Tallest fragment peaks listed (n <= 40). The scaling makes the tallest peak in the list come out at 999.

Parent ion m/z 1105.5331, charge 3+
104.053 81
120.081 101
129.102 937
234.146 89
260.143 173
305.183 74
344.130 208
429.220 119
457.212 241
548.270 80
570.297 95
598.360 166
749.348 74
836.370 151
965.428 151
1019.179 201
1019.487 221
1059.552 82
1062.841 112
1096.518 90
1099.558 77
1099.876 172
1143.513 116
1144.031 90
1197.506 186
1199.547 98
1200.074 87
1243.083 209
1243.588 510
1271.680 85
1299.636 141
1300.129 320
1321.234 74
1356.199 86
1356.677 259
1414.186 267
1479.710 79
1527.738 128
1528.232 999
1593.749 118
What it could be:
* KMPMDIISLEVERAFEN(deam)ITMESSNENASK, probability 80%
Ion assignments: 104.05 immonium M, 120.08 immonium F, 129.10 y1-H2O, 234.15 y2, 260.14 b2, 305.18 y3, 344.13 PMD internal, 548.27 y5, 570.30 PMDII internal, 749.35 y7, 836.37 y8, 965.43 y9, 1059.55 b18²⁺, 1062.84 y28³⁺, 1099.88 precursor-NH3³⁺, 1143.51 y20²⁺, 1197.51 y11, 1200.07 y21²⁺, 1243.59 y22²⁺, 1300.13 y23²⁺, 1356.68 y24²⁺, 1414.19 y25²⁺, 1479.71 y26²⁺, 1528.23 y27²⁺, 1593.75 y28²⁺

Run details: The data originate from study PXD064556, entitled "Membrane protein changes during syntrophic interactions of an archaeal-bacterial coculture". The study covers Nitratidesulfovibrio vulgaris str. Hildenborough and Methanococcus maripaludis S2. The sample: treatment: monoculture; material: whole cells; medium: CCMA medium, anaerobic, 37 °C; time: stationary phase. The digesting enzyme was trypsin. Mass spectrometer Orbitrap Exploris 480, fragmentation HCD.